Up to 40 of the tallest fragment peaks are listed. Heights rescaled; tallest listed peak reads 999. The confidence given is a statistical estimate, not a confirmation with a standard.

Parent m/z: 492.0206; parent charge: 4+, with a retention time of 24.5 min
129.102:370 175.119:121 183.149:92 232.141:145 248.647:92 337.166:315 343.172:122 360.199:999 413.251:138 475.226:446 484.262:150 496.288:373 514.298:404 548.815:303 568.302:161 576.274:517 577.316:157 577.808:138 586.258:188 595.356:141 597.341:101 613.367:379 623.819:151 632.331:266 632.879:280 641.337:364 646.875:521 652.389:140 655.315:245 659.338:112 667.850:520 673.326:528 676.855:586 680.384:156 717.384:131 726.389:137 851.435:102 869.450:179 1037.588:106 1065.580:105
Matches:
- KVNATVAQQRPVPTDQGR, 99%
Modifications: none | Backbone bonds with an ion: 12 of 17 | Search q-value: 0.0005 | Observed mass: 1964.053 Da
Identified fragments: 175.119 y1; 232.141 y2; 248.647 b5-H2O++; 337.166 y6++; 343.172 y3-NH3; 360.199 y3; 413.251 b4; 475.226 y4; 484.262 AQQR internal; 496.288 b5-H2O; 514.298 b5; 548.815 b10++; 568.302 y10-H2O++; 576.274 y5; 595.356 b6-H2O; 597.341 b11++; 613.367 b6; 632.331 y11-H2O++; 641.337 y11++; 646.875 b12++; 655.315 y6-H2O; 667.850 y12-H2O++; 673.326 y6; 676.855 y12++; 717.384 y13-H2O++; 726.389 y13++; 851.435 y8-H2O; 869.450 y8

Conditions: enzyme=trypsin. The data come from Orbitrap Fusion.